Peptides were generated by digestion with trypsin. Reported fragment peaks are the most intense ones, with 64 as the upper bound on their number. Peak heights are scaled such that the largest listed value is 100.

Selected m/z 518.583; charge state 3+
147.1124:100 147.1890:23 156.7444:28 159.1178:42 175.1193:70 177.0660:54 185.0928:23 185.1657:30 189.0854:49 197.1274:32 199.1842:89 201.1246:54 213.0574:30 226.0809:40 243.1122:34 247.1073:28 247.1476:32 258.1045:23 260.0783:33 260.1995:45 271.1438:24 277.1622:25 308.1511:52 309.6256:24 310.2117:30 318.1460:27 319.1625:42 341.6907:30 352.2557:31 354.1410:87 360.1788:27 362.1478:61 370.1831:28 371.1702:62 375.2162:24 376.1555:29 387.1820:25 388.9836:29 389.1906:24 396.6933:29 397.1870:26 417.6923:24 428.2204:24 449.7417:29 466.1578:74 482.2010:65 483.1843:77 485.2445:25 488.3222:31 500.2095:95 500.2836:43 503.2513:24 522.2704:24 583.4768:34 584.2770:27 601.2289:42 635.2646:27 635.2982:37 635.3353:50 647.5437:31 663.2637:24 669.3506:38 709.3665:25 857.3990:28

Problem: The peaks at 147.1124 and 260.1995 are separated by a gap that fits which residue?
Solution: The gap equals 113.0871 and corresponds to leucine or isoleucine (L/I), which has a residue mass of 113.0841.

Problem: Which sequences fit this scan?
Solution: QNQEYQQLM(ox)DIK
How sure: 0.99
Could also be: none in contention

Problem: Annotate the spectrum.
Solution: 147.1124 (y1); 226.0809 (b2-NH3); 243.1122 (b2); 260.1995 (y2); 354.1410 (b3-NH3); 371.1702 (b3); 376.1555 (internal LM(ox)D); 482.2010 (b4-H2O); 483.1843 (b4-NH3); 500.2095 (b4); 635.3353 (y5); 663.2637 (b5)